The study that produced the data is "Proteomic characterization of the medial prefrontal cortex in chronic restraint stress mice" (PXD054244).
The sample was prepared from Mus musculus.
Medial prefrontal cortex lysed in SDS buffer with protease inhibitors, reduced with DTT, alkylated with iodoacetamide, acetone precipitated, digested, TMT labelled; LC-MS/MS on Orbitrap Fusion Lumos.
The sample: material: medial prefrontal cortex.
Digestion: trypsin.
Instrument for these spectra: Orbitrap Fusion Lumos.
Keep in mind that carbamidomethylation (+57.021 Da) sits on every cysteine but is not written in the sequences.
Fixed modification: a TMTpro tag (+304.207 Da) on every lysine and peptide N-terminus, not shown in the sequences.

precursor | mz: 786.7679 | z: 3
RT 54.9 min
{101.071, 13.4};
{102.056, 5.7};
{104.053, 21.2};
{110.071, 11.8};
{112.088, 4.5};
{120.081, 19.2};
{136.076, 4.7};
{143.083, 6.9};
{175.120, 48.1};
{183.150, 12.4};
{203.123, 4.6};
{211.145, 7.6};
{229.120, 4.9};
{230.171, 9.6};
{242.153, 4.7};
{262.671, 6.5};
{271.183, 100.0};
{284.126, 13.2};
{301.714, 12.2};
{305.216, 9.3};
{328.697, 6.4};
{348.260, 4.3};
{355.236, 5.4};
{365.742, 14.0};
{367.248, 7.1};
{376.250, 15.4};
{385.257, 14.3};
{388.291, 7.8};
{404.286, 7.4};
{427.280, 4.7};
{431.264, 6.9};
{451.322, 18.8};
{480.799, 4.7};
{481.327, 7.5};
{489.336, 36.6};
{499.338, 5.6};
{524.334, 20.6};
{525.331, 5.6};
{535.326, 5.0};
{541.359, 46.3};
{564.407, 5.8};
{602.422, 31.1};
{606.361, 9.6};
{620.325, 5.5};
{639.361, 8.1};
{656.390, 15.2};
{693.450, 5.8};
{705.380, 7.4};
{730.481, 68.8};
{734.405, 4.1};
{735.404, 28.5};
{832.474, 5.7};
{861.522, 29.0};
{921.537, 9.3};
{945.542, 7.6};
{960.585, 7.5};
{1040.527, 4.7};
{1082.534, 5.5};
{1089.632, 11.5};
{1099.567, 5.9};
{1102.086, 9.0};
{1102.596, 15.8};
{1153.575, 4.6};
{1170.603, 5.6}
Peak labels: 101.071 = imm. Q | 102.056 = imm. E | 104.053 = imm. M | 112.088 = imm. R-NH3 | 143.083 = AA internal | 175.120 = y1 | 183.150 = PL-CO internal | 211.145 = PL internal | 229.120 = VE internal | 242.153 = LQ internal | 262.671 = y4-NH3(2+) | 271.183 = y4(2+) | 305.216 = cleaved tag | 328.697 = y5(2+) | 348.260 = a1 | 355.236 = LLQ internal | 367.248 = PLR internal | 376.250 = b1 | 427.280 = y3-NH3 | 489.336 = b2 | 524.334 = y4-NH3 | 541.359 = y4 | 602.422 = b3 | 639.361 = y5-NH3 | 656.390 = y5 | 730.481 = b4 | 861.522 = b5 | 960.585 = b6 | 1082.534 = y10-NH3 | 1089.632 = b7 | 1153.575 = y11-NH3
Candidates, best first:
- ALLQMVEVAGAAEDDPLRR [99%]
PTMs: only the fixed ones
Molecular formula: C95[13C]7H173N27[15N]2O32S
Cleavages seen: 10 of 18
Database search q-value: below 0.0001
Species: Mus musculus
Residues the ladder does not order: V8-D14, P16-R18